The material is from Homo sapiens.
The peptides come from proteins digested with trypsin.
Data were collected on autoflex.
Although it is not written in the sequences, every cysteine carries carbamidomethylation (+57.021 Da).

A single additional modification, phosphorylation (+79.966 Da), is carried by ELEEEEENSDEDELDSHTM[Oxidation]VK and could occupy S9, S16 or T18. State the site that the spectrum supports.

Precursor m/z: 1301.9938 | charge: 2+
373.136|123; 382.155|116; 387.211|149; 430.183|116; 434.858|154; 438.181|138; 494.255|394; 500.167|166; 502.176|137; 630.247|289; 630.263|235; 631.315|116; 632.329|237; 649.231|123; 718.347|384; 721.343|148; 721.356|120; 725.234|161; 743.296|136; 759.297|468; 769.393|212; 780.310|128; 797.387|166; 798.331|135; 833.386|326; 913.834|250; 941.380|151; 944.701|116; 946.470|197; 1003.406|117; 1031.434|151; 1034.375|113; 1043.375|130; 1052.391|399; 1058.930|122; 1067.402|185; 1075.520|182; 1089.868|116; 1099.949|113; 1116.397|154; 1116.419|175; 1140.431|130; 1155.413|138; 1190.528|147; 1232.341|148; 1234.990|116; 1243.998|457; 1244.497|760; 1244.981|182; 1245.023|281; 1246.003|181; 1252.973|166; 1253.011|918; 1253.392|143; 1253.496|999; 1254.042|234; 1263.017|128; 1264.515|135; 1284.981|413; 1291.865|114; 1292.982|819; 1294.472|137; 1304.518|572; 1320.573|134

The site turns out to be S9: ELEEEEENS[Phospho]DEDELDSHTM[Oxidation]VK. S9 fits y6 at 718.347, y7 at 833.386 and y8 at 946.470; the alternative, S16, fails to. Ion(s) y4 at 494.255, y6 at 718.347 and y7 at 833.386: match for S9, no match for T18.

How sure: confident, 99%
Fragment annotation: {"373.136": "internal EEN", "494.255": "y4", "502.176": "internal EEEN", "630.263": "b5", "631.315": "y5", "718.347": "y6", "759.297": "b6", "833.386": "y7", "913.834": "y15-18(2+)", "946.470": "y8", "1043.375": "y17-17(2+)", "1075.520": "y9", "1116.419": "y18(2+)", "1190.528": "y10", "1253.011": "prec-98(2+)", "1292.982": "prec-18(2+)"}